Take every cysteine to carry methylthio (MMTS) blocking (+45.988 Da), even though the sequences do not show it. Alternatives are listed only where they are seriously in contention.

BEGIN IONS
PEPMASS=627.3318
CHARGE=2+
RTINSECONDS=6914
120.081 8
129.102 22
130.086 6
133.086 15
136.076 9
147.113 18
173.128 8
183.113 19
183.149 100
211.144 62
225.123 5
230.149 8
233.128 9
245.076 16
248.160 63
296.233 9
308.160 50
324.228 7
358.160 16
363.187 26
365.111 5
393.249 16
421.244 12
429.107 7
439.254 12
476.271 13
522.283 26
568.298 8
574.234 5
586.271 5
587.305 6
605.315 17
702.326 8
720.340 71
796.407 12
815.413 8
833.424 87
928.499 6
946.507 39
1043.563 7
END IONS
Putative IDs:
#1 (pyro)-QVPLIDEIDTK | 99%
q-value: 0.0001; Stretches of unproven order: Q1-V2
Peak identities:
129.102: y1-H2O
130.086: y1-NH3
147.113: y1
183.113: a2
183.149: PL-CO internal
211.144: PL internal
230.149: y2-H2O
245.076: DE internal
248.160: y2
308.160: b3
324.228: PLI internal
358.160: IDE internal
363.187: y3
393.249: a4
421.244: b4
439.254: PLID internal
476.271: y4
522.283: y9++
568.298: PLIDE internal
587.305: y5-H2O
605.315: y5
702.326: y6-H2O
720.340: y6
815.413: y7-H2O
833.424: y7
928.499: y8-H2O
946.507: y8
1043.563: y9

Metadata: Biological source: Marchantia polymorpha. The proteins underwent trypsin digestion. MS instrument: Orbitrap Exploris 480 | fragmentation: HCD.